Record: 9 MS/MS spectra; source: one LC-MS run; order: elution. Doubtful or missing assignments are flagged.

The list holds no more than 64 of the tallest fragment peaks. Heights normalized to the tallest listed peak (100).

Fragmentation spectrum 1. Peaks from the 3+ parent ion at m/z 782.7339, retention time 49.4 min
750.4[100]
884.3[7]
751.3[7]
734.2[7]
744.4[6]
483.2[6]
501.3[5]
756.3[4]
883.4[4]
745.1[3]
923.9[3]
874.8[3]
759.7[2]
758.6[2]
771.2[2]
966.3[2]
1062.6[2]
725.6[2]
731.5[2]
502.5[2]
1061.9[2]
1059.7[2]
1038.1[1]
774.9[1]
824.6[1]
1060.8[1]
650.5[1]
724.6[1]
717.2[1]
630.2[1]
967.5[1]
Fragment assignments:
m/z 501.3: b3
m/z 502.5: b3 M+1
m/z 750.4: precursor-H3PO4³⁺
m/z 759.7: y11-H3PO4²⁺
m/z 771.2: b10²⁺
m/z 874.8: y13-H3PO4²⁺
m/z 883.4: b12-H3PO4²⁺
Best candidate: (tmt)-VGDTEK(tmt)PEPERS(ph)PPNR, 65%

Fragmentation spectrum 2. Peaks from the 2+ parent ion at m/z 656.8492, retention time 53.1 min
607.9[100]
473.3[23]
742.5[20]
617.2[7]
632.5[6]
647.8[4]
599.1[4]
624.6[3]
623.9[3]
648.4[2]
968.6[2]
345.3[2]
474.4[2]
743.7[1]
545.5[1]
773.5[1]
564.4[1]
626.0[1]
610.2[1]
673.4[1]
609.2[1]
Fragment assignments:
m/z 345.3: b1
m/z 473.3: y2
m/z 474.4: y2 M+1
m/z 607.9: precursor-H3PO4²⁺
m/z 647.8: precursor-H2O²⁺
m/z 673.4: b4
m/z 742.5: b5-H3PO4
Best candidate: (tmt)-DSIQS(ph)PK(tmt), 55%

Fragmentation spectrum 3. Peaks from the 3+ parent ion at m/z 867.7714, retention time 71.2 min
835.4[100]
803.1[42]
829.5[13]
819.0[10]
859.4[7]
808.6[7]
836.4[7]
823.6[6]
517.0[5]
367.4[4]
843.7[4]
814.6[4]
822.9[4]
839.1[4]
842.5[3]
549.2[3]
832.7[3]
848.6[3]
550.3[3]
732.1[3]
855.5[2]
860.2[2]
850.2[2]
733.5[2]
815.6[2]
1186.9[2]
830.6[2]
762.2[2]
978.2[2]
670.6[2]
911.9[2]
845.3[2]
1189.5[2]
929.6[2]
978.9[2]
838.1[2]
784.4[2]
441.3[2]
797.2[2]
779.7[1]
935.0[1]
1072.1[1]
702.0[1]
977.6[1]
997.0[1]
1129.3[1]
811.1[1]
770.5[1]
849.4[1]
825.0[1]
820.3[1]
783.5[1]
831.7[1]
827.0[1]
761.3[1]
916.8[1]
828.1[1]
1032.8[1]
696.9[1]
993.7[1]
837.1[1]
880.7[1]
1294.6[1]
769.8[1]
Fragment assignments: no ion series assigned
Best candidate: unidentified

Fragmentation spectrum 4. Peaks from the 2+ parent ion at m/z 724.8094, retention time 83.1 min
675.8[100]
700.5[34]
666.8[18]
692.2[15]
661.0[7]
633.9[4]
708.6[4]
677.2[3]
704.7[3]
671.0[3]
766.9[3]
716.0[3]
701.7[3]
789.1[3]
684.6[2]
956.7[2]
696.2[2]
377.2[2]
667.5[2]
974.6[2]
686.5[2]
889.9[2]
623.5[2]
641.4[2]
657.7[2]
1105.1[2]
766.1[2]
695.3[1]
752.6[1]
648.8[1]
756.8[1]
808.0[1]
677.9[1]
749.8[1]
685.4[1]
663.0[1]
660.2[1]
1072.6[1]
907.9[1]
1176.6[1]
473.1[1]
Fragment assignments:
m/z 641.4: b4-H3PO4
m/z 675.8: precursor-H3PO4²⁺
m/z 692.2: y6-H2O
m/z 716.0: precursor-H2O²⁺
m/z 1176.6: b9-H3PO4
Best candidate: (tmt)-DLNS(ph)SMDMAR, 40%; or (tmt)-DLNSS(ph)MDMAR, 35%

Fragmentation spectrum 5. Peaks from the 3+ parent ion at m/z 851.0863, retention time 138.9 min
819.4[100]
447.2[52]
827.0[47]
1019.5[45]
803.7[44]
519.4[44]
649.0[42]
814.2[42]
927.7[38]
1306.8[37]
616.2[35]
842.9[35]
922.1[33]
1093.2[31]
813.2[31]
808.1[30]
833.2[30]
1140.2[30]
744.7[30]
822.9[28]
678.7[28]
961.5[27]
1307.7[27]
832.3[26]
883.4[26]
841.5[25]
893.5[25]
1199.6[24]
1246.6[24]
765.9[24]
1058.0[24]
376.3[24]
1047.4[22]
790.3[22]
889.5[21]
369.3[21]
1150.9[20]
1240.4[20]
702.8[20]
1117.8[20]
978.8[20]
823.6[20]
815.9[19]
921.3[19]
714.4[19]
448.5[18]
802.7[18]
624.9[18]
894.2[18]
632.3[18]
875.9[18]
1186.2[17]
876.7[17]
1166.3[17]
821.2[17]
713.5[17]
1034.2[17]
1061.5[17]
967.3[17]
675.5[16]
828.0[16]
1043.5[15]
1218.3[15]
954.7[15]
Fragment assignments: no ion series assigned
Best candidate: unknown

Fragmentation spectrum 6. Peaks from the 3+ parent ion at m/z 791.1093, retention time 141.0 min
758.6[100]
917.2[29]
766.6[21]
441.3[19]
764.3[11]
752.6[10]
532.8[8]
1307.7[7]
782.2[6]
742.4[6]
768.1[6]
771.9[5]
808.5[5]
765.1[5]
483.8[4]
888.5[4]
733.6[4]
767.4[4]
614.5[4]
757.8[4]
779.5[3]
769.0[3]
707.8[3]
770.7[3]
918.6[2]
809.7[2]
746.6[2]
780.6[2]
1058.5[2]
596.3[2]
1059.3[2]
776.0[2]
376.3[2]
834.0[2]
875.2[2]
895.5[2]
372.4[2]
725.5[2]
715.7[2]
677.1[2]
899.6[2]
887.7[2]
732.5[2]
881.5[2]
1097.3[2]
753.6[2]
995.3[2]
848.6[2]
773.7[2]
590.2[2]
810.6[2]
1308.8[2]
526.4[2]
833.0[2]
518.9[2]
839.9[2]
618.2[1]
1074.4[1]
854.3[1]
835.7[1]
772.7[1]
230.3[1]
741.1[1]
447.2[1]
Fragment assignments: no ion series assigned
Best candidate: no reliable match

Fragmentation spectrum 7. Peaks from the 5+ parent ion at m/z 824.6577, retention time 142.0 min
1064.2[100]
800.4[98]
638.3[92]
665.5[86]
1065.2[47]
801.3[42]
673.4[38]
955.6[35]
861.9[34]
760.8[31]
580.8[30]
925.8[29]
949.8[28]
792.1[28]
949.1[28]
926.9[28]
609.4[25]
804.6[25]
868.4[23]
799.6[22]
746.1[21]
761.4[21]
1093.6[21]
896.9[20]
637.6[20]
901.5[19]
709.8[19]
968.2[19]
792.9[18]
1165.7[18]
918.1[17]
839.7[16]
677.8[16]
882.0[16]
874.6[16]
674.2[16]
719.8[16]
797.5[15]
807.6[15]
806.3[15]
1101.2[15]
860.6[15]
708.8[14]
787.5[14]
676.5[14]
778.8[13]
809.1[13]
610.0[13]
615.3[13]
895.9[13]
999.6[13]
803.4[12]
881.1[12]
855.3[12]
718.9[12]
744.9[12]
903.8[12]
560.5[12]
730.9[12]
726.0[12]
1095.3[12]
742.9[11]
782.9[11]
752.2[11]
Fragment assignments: no ion series assigned
Best candidate: unassigned

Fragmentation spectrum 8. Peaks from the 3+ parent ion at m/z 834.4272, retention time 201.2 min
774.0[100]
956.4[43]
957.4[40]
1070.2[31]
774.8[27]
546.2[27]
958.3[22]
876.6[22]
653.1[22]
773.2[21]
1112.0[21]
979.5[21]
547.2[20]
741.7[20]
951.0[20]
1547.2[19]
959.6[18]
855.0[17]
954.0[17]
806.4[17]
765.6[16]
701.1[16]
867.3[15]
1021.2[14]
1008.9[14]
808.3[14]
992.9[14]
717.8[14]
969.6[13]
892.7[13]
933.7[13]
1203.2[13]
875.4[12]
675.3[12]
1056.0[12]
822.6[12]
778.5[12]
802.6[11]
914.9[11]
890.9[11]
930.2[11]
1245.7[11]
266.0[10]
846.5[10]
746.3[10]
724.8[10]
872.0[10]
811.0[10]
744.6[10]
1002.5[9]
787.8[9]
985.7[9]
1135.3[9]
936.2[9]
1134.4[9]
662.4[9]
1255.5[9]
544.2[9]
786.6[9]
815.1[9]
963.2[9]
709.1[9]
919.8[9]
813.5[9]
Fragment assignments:
m/z 717.8: b14²⁺
m/z 773.2: b7 or y14²⁺
m/z 774.0: b15²⁺
m/z 813.5: b16-H2O²⁺
m/z 822.6: b16²⁺
m/z 1245.7: b12
Best candidate: (tmt)-GAAADSAALC(cam)AGSTLPELAPSWR, 35%; or (tmt)-M(ox)GVRAAPSC(cam)AAAPAAAGAEQSRR, 25%

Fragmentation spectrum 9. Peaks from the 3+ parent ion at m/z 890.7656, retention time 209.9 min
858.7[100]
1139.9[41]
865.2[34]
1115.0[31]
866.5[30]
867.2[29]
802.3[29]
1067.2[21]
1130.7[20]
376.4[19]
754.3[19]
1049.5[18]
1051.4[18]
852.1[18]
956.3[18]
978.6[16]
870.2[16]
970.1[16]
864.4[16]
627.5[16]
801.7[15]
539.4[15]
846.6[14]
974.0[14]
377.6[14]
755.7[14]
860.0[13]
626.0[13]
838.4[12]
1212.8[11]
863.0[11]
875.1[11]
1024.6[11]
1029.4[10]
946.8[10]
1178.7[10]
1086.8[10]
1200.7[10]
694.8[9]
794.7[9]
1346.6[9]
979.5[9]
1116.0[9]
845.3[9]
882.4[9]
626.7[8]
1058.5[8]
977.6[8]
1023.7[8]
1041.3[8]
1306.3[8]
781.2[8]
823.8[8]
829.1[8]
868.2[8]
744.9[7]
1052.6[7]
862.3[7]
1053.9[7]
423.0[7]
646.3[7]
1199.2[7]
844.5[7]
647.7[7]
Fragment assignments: no ion series assigned
Best candidate: unknown

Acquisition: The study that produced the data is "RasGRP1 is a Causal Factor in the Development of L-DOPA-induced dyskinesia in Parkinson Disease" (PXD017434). The sample analysed here came from Mus musculus. The study asks how striatal RasGRP1 contributes to L-DOPA-induced dyskinesia in a 6-hydroxydopamine lesioned mouse model of Parkinson disease. Striatum from wild type and RasGRP1 knockout mice treated with L-DOPA was analysed by TMT-labelled phosphoproteomics, with both genotypes multiplexed in each plex. The digest was prepared with trypsin. For these measurements the instrument was Orbitrap Fusion and fragmentation was done by CID. Fragment masses are of low resolution, good to about 0.5 m/z.